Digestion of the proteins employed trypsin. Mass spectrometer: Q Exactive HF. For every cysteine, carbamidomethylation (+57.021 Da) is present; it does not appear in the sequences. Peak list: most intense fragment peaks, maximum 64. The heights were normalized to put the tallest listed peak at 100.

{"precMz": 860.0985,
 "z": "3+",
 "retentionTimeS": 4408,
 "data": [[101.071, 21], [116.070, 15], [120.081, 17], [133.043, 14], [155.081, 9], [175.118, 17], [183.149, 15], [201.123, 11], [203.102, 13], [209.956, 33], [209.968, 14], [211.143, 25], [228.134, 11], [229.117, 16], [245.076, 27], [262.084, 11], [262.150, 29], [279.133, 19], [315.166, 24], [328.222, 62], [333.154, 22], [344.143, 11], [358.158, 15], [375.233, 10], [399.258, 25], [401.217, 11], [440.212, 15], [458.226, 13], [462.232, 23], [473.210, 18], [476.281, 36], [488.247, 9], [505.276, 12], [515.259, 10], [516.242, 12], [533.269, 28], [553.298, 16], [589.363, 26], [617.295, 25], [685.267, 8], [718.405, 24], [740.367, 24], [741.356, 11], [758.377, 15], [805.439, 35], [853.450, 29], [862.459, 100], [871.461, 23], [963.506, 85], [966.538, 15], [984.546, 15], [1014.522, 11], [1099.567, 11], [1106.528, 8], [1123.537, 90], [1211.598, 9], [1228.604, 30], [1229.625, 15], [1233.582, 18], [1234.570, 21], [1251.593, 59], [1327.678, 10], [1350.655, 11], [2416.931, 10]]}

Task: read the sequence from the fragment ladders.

The precursor sits at m/z 860.0985 with charge 3+, so the neutral mass is 2577.274 Da.

y ions, from the C-terminus, starting at water plus a proton (19.018):
y1 175.118: +156.100 = R
y2 262.150: +87.032 = S
y3 375.233: +113.083 = L/I
y4 476.281: +101.048 = T
y5 589.363: +113.082 = L/I
y6 718.405: +129.042 = E
y7 805.439: +87.034 = S
y8 862.459: +57.020 = G
y9 963.506: +101.047 = T
y10 1123.537: +160.031 = C(+57.02)
y11 1251.593: +128.056 = Q
y12 1350.655: +99.062 = V
The whole peptide (MH+) lies 1227.63 above the last y ion, matching a stretch of undetermined residues

The b series is read from the N-terminus and starts from a proton (1.007):
b 333.154: +332.147 = a stretch of undetermined residues
b 758.377: +425.223 = a stretch of undetermined residues
b 871.461: +113.084 = L/I
b 984.546: +113.085 = L/I
b 1099.567: +115.021 = D
b 1228.604: +129.037 = E
b 1327.678: +99.074 = V

Reading, N- to C-terminus: [332.147 Da][425.223 Da]LLDEVQCTGSELTLSR (unresolved stretches are given as masses). Any L could be I.

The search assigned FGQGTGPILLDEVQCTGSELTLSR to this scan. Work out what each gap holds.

332.147 Da is FGQ, whose residues add up to 332.148.
425.223 Da is GTGPI, whose residues add up to 425.227.
Its calculated mass is 2577.274 Da, and the precursor gives 2577.274.

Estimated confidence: confident
Peak labels: imm(Q) = 101.071 | imm(F) = 120.081 | imm(C(cam)) = 133.043 | internal-GP = 155.081 | y1+ = 175.118 | internal-PI-CO = 183.149 | internal-LS = 201.123 | internal-PI = 211.143 | internal-VQ = 228.134 | internal-LD = 229.117 | internal-DE = 245.076 | internal-CT = 262.084 | y2+ = 262.150 | internal-LTL = 328.222 | b3+ = 333.154 | internal-DEV = 344.143 | internal-LDE = 358.158 | y3+ = 375.233 | b5-H2O+ = 473.210 | y4+ = 476.281 | y5+ = 589.363 | y11-H2O++ = 617.295 | y6+ = 718.405 | b8-NH3+ = 741.356 | b8+ = 758.377 | y7+ = 805.439 | b9-H2O+ = 853.450 | y8+ = 862.459 | b9+ = 871.461 | y9+ = 963.506 | b10-H2O+ = 966.538 | b10+ = 984.546 | b11+ = 1099.567 | y10+ = 1123.537 | b12-NH3+ = 1211.598 | b12+ = 1228.604 | y11-H2O+ = 1233.582 | y11-NH3+ = 1234.570 | y11+ = 1251.593 | b13+ = 1327.678 | y12+ = 1350.655